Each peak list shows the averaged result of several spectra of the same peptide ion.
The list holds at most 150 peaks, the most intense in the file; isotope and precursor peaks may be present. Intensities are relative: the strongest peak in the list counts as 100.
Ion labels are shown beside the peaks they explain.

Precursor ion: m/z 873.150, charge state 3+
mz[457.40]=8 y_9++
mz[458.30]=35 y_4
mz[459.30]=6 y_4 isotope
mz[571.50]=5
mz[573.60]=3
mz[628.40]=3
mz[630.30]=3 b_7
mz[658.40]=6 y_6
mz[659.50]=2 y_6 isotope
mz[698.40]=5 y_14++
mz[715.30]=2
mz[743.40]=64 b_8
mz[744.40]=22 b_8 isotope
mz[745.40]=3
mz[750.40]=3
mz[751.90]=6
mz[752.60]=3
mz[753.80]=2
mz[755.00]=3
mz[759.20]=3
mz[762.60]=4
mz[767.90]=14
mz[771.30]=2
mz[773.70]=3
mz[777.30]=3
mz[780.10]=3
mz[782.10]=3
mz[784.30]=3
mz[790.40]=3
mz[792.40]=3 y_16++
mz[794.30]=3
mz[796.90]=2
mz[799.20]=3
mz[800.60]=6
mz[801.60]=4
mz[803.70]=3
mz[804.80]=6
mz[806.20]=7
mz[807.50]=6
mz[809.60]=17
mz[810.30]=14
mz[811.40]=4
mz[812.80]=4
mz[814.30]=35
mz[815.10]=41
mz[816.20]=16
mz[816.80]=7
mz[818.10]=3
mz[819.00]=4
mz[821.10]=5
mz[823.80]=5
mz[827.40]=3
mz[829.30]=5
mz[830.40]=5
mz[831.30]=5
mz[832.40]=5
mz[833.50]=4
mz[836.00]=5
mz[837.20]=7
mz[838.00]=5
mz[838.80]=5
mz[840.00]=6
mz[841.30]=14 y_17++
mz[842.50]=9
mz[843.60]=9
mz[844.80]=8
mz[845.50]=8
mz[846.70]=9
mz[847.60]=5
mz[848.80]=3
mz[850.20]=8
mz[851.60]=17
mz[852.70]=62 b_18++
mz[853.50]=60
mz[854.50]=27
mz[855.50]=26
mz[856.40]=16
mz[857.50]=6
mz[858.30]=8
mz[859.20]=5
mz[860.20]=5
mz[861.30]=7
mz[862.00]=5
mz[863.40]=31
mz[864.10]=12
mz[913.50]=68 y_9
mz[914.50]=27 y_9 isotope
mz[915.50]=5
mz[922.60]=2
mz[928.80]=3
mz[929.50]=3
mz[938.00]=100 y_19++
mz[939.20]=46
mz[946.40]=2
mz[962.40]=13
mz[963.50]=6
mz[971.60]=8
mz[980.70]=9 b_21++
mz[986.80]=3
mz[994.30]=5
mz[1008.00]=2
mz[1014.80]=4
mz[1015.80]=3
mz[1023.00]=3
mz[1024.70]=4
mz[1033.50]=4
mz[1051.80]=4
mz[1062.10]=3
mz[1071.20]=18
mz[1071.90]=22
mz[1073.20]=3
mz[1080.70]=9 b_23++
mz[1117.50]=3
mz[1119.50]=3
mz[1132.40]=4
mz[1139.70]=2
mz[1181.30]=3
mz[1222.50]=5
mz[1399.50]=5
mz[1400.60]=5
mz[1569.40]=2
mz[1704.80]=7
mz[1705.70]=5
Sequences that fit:
1. GLPPPPALPPPSTPASQVPSASIPVSR, good
Modifications: none
Molecular formula: C119H193N31O35
Theoretical neutral mass: 2616.4275 Da
Share of listed intensity explained: 35%
Source protein: Protein cordon-bleu (Cobl, D3ZUI5)
Location: 1071-1097
Order taken from the database: G1-A7, S12-T13, P14-V18, P19-A21, S22-I23, P24-R27

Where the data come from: Sample origin: Rattus norvegicus. The fragmentation method was CID. Expect fragment mass errors of up to 0.5 m/z.